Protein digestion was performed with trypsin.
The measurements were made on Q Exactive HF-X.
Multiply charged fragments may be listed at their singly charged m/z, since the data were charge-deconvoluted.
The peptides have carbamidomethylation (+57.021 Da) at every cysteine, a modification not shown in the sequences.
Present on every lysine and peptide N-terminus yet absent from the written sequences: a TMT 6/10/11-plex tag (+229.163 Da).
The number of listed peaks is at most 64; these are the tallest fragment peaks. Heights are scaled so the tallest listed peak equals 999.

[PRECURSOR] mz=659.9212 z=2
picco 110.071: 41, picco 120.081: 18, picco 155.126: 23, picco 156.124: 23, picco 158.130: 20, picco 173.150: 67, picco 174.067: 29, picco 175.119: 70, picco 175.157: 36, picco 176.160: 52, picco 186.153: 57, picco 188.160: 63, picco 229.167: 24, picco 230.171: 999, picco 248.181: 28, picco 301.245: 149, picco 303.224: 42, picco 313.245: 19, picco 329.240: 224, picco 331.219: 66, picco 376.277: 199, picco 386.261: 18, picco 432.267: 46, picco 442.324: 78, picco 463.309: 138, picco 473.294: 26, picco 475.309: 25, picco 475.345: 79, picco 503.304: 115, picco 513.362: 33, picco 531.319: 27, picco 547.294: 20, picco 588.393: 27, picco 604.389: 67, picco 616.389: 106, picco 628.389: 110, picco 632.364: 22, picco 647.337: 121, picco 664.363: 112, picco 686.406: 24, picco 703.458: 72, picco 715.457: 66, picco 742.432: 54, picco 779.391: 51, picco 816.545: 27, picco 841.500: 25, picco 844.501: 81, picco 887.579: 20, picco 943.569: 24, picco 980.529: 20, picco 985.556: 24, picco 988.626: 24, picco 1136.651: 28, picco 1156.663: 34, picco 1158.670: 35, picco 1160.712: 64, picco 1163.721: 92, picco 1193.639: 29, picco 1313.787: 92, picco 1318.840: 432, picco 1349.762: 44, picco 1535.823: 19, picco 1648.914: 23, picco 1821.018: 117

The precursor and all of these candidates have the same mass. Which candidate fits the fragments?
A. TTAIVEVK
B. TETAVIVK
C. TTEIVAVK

A
The counts of b and y ions that match are 14 for A, 6 for B and 8 for C.

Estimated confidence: firm, 99%
Peaks accounted for: 376.277 y1, 475.345 y2, 604.389 y3, 703.458 y4, 816.545 y5, 887.579 y6, 988.626 y7, 331.219 b1, 432.267 b2, 503.304 b3, 616.389 b4, 715.457 b5, 844.501 b6, 943.569 b7, 303.224 a1, 475.309 a3, 588.393 a4, 1318.840 precursor, 230.171 intact tag